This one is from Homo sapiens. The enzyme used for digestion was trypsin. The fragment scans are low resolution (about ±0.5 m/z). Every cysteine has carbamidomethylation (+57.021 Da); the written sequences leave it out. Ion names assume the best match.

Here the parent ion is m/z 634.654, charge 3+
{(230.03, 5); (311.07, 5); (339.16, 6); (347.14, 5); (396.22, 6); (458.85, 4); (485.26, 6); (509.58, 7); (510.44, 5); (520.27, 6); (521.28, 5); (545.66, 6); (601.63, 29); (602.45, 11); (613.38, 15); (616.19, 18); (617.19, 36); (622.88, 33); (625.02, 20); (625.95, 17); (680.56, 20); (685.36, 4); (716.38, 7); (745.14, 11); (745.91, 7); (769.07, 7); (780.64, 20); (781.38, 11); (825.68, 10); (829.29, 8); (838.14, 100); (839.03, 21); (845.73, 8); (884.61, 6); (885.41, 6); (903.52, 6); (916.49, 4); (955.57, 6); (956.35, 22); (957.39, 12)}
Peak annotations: 347.14 [y(3)+], 716.38 [y(7)+], 916.49 [y(9)+], 458.85 [y(9)++], 509.58 [y(10)++], 680.56 [y(14)++], 745.14 [y(15)++], 780.64 [y(16)++], 838.14 [y(17)++], 601.63 [y(18)+++], 685.36 [b(7)+], 396.22 [b(4)-H2O+], 520.27 [b(11)-H2O++], 613.38 [b(13)-H2O++]
Shortlist: {"[+42.0106]-GKDAEAAEATAEGALKAEK": "85%"}
Mods: acetylation on the N-terminus
Chemical formula: C79H132N22O32
Monoisotopic mass: 1900.9378 Da
Share of listed intensity explained: 44%
Backbone bonds with an ion: 10 of 18
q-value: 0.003
Protein match: Nuclear receptor corepressor 2 (NCOR2, Q9Y618)
Taxon: Homo sapiens
Precursor neutral mass: 1900.940 Da